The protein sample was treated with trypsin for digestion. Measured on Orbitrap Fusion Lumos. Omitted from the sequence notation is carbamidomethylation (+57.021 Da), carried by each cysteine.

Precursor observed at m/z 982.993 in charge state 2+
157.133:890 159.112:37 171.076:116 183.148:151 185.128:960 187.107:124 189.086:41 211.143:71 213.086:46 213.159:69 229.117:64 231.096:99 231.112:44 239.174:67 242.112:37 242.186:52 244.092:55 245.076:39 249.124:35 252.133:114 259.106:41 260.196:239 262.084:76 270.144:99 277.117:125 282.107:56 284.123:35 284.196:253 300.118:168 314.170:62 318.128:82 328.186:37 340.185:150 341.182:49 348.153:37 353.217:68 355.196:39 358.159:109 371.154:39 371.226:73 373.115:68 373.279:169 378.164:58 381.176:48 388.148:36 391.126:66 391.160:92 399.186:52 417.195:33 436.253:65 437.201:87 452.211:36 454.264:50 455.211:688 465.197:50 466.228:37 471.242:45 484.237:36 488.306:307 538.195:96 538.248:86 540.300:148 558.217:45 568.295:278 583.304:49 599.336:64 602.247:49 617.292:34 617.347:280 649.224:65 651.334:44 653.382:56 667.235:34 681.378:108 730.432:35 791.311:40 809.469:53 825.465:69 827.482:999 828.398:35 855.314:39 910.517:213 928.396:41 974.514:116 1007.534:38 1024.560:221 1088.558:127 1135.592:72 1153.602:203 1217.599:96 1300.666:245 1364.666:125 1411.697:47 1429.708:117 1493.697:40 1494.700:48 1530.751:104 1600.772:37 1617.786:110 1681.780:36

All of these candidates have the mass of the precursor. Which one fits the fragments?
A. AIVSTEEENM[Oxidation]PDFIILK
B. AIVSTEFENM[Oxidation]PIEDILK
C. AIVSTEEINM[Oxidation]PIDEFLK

Which one? B, AIVSTEFENM[Oxidation]PIEDILK.

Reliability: 99%
Explained peaks: y7 at 827.48, b2 at 185.13, a2 at 157.13, internal PIED at 455.21, y4 at 488.31, y5 at 617.35, internal PIEDI at 568.30, b3 at 284.20, y11-CH4SO at 1300.67, y2 at 260.20, y9-CH4SO at 1024.56, y8-CH4SO at 910.52, y10-CH4SO at 1153.60, y3 at 373.28, internal STE-H2O at 300.12, internal PI-CO at 183.15, internal PIE at 340.19, y9 at 1088.56, y11 at 1364.67, internal EF at 277.12, internal VS at 187.11, y12-CH4SO at 1429.71, internal ST-H2O at 171.08, y8 at 974.51, y14-CH4SO at 1617.79, internal IED at 358.16, internal PIEDIL at 681.38, y13-CH4SO at 1530.75, internal TE at 231.10, internal FENM[Oxidation] at 538.20, y10 at 1217.60, internal FEN at 391.16, internal STE at 318.13, internal NM[Oxidation] at 262.08, b4 at 371.23, internal PI at 211.14, internal IV at 213.16, internal ENM[Oxidation]-H2O at 373.12, b4-H2O at 353.22, internal ENM[Oxidation] at 391.13, y5-H2O at 599.34, internal DI at 229.12, internal TEF at 378.16, internal EN at 244.09, y7-H2O at 809.47, y2-H2O at 242.19, b5-H2O at 454.26, internal STEF at 465.20, b6-H2O at 583.30, y12 isotope at 1494.70, internal TE-H2O at 213.09, internal IEDI at 471.24, internal EF-H2O at 259.11, internal ST at 189.09, y12 at 1493.70, internal ED at 245.08, internal VS-CO at 159.11, y14 at 1681.78, internal EF-CO at 249.12, y6 at 730.43, internal VSTE at 417.20